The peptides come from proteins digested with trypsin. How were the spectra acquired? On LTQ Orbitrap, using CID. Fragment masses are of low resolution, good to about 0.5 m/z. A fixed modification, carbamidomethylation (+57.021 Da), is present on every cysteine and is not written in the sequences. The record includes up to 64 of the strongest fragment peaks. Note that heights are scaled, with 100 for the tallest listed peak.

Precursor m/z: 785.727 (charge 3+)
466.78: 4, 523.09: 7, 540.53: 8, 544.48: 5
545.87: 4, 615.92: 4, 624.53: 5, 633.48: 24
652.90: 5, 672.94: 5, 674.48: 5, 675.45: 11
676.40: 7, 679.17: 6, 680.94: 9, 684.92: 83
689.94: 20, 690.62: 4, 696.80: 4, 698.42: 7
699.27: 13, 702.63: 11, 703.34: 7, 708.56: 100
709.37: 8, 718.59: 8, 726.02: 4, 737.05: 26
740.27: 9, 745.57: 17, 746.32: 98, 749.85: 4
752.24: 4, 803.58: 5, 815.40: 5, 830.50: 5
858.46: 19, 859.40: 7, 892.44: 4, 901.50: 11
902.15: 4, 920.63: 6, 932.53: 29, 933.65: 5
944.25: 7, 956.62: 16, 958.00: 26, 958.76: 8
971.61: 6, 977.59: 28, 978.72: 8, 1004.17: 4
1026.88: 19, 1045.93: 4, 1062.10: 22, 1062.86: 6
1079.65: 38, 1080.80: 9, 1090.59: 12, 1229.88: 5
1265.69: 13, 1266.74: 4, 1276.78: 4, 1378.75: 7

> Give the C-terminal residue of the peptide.
Threonine, i.e. T.

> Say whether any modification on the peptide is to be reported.
No modification to report.

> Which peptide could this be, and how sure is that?
RGFGSQLGEFWLGNDHIHALT
Posterior probability: 99%

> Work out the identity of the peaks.
920.63 y8; 977.59 y9; 1090.59 y10; 545.87 y10 2+; 1276.78 y11; 803.58 b8; 932.53 b9; 466.78 b9 2+; 1079.65 b10; 540.53 b10 2+; 1265.69 b11; 1378.75 b12; 689.94 b12 2+; 901.50 b16 2+; 958.00 b17 2+; 1026.88 b18 2+; 684.92 b18 3+; 1062.10 b19 2+; 708.56 b19 3+; 746.32 b20 3+; 680.94 b12-H2O 2+; 633.48 b6 or b11 2+; 933.65 b9 isotope; 978.72 y9 isotope; 1080.80 b10 isotope; 1266.74 b11 isotope

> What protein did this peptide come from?
Ficolin-1 (FCN1, Q29042, Sus scrofa), residues 177 to 197 (shared; other genes: 28).

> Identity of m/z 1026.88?
The ion observed at m/z 1026.88 is b18 2+. It represents the first 18 residues (RGFGSQLGEFWLGNDHIH), charge 2+.

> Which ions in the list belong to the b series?
b8, b9, b10, b11, b12, b16, b17, b18, b19 and b20.